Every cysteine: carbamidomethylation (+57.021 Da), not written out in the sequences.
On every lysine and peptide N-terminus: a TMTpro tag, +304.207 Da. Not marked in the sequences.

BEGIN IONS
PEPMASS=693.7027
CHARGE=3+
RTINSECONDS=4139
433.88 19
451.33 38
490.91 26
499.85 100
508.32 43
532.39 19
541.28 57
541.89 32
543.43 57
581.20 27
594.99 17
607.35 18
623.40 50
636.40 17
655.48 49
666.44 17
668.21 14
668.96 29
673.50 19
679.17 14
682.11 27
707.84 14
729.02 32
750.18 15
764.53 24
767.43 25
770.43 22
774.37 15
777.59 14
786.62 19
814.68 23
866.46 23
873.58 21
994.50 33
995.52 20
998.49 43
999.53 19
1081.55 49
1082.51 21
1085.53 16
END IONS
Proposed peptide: M[+15.9949]AIMVQSPMFDGK (0.90) or MAIM[+15.9949]VQSPMFDGK (0.10)
Localization is not certain.
Modified residues: oxidation on M1
Explained intensity: 73%
Bonds covered: 9 of 12
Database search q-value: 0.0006
Protein match: Poly [ADP-ribose] polymerase 1 (PARP1, P09874)
Residues: 35-47
Species: Homo sapiens
Fragment ions (top candidate):
433.88: b5^2+
451.33: y1
490.91: y6-18^2+
499.85: y6^2+
508.32: y2
532.39: b7-18^2+
541.28: b7^2+
543.43: y7^2+
607.35: y8^2+
623.40: y3
636.40: b3
655.48: b9^2+
729.02: b10^2+
767.43: b4
770.43: y4
777.59: b11-18^2+
786.62: b11^2+
866.46: b5
994.50: b6
995.52: b6 M+1
998.49: y6
999.53: y6 M+1
1081.55: b7
1082.51: b7 M+1
1085.53: y7

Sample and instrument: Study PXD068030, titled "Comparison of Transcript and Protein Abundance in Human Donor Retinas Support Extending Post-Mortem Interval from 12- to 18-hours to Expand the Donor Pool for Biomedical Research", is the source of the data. The sample under study is from Homo sapiens. Recorded for this sample: material: retina (macular punch inferior to fovea); mixed in multiplex: post-mortem interval 12 h and 18 h, 7 donors; fraction: high pH fraction 31% acetonitrile. Protein digestion was performed with trypsin. Tandem mass spectra were obtained on Orbitrap Eclipse by means of CID fragmentation. Fragment m/z values are accurate only to about 0.5.